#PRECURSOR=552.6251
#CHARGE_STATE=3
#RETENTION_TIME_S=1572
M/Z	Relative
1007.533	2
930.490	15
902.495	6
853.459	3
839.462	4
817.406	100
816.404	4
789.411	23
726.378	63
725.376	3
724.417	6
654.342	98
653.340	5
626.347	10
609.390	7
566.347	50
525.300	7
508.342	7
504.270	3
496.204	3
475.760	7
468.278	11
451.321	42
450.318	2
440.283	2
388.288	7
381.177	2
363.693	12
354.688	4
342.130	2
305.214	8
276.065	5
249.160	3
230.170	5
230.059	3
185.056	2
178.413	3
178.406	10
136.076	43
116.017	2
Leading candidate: (+304.21)-YGEYIC(+57.02)DK(+304.21) - very high, 99%
PTMs: a TMTpro tag on the N-terminus, carbamidomethylation on C6 and a TMTpro tag on K8
Share of listed intensity explained: 85%
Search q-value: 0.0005
From protein: Probable ATP-dependent RNA helicase DDX59 (DDX59, Q5T1V6)
Location: 114-121
Organism: Homo sapiens
Measured neutral mass: 1654.853 Da
Order not fixed by the main ion series: none
Explained peaks:
* 451.321 = y1
* 566.347 = y2
* 726.378 = y3
* 363.693 = y3++
* 839.462 = y4
* 468.278 = b1
* 525.300 = b2
* 654.342 = b3
* 817.406 = b4
* 930.490 = b5
* 354.688 = y3-H2O++
* 440.283 = a1
* 626.347 = a3
* 789.411 = a4
* 902.495 = a5
* 276.065 = C(+57.02)D internal
* 136.076 = Imm-Y
* 305.214 = cleaved tag

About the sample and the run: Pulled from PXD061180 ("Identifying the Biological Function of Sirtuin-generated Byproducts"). The material is from Homo sapiens. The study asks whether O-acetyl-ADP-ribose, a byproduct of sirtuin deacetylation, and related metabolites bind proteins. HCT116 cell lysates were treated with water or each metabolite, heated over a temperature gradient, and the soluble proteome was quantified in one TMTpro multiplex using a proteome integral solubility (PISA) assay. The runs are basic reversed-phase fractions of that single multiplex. The sample was digested using trypsin. Mass spectrometer Orbitrap Fusion Lumos, fragmentation HCD.